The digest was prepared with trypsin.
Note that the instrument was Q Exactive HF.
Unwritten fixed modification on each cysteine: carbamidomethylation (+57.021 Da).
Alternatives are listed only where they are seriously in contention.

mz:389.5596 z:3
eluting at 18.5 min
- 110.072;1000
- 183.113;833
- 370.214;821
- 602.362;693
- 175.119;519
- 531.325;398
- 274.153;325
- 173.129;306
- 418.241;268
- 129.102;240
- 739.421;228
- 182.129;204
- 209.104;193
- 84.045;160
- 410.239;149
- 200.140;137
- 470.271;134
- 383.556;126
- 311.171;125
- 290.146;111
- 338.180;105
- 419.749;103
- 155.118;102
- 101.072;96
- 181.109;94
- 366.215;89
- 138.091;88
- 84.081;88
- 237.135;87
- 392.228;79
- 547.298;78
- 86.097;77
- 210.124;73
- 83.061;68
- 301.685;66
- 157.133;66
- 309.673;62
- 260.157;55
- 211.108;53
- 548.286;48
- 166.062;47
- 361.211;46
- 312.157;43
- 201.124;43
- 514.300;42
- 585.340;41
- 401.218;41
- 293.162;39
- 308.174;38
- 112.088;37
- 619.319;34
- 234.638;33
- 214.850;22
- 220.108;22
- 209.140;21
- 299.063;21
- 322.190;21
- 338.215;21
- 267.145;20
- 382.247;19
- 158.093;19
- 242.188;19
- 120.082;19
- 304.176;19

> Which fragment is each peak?
175.12 y1 | 290.15 y2 | 418.24 y3 | 531.33 y4 | 602.36 y5 | 301.69 y5^2 | 739.42 y6 | 370.21 y6^2 | 419.75 y7^2 | 470.27 y8^2 | 158.09 y1-NH3 | 401.22 y3-NH3 | 514.30 y4-NH3 | 585.34 y5-NH3 | 361.21 y6-H2O^2 | 210.12 b2-H2O | 211.11 b2-NH3 | 311.17 b3-H2O | 312.16 b3-NH3 | 410.24 b4-H2O | 547.30 b5-H2O | 548.29 b5-NH3 | 274.15 b5-H2O^2 | 619.32 b6-NH3 | 309.67 b6-H2O^2 | 366.22 b7-H2O^2 | 101.07 a1 | 200.14 a2 | 383.56 precursor-H2O^3 | 173.13 internal VT-CO | 181.11 internal HA-CO | 183.11 internal VT-H2O | 201.12 internal VT | 209.10 internal HA | 209.14 internal VH-CO | 237.14 internal VH | 242.19 internal LK | 308.17 internal VHA | 322.19 internal HAL | 338.18 internal TVH | 84.05 Imm-Q-NH3 | 84.08 Imm-K-NH3 | 86.10 Imm-L/I | 110.07 Imm-H | 112.09 Imm-R-NH3

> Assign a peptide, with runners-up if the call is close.
QVTVHALKDR
Estimated confidence: 99%